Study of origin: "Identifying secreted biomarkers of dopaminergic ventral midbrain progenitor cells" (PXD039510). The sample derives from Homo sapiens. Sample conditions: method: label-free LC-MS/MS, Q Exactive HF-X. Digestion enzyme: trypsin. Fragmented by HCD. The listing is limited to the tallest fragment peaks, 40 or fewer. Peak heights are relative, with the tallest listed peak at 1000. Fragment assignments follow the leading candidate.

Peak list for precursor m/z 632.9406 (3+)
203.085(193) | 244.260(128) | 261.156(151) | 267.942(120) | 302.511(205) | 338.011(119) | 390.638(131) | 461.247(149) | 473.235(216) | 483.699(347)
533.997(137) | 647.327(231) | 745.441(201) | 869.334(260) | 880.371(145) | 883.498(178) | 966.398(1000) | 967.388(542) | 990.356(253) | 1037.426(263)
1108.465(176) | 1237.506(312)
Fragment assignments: b2 at 203.085, y5 at 461.247, y8^2 at 483.699, y6 at 647.327, y7 at 869.334, y8 at 966.398, y9 at 1037.426, y10 at 1108.465, y11 at 1237.506
First choice: MAADASLEAAPC[+119.0041]WTGAGR (0.40) or something unlisted (0.60)
Precursor neutral mass: 1895.800 Da